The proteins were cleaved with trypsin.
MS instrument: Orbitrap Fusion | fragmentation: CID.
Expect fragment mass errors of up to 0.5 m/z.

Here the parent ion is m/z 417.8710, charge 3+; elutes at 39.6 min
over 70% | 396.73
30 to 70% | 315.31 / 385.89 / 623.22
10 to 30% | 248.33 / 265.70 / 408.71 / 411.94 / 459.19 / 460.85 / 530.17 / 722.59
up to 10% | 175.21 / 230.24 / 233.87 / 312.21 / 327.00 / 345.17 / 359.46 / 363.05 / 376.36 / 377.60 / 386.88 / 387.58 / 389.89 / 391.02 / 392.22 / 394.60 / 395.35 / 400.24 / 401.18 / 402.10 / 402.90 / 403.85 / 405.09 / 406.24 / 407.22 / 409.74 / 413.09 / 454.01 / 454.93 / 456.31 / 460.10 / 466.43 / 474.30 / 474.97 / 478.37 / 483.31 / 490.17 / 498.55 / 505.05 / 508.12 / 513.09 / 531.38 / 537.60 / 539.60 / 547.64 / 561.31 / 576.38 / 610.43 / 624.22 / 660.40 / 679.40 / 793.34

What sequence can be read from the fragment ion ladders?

Charge 3+ and m/z 417.8710 put the neutral mass of the precursor at 1250.591 Da.

Here is the y series, read from the C-terminus and starting from water plus a proton (19.018):
y1 175.21: +156.19 = R
y2 312.21: +137.00 = H
y3 459.19: +146.98 = tentatively F, or M(+15.99)
y4 530.17: +70.98 = A
From the final y ion to the full peptide (MH+): 721.43 = an unresolved gap

b series, reading in from the N-terminus, initial value a proton (1.007):
b1 345.17: +344.16 = D with the terminal +229.16
b3 623.22: +278.05 = a gap that fits D + Y, or F + M, or M + M(+15.99) (order open)
b4 722.59: +99.37 = V
b5 793.34: +70.75 = A
What is left from the last b ion to MH+ less water: 440.25 = an unresolved gap

The steps fix (tmt)-D[278.05]VA[146.98]HR, where a mass stands for residues that they leave open.

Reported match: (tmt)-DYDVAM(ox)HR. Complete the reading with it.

Gap 278.05 -> YD (278.090)
Gap 146.98 -> M(ox) (147.035)
Calculated mass 1250.592 Da; observed 1250.591 Da.

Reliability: 99%
Interpreted peaks:
y1	175.21
y2	312.21
y3	459.19
y4	530.17
y4++	265.70
y5++	315.31
b1	345.17
b3	623.22
b4	722.59
b5	793.34
p-H2O+++	411.94
y3 iso1	460.10
b3 iso1	624.22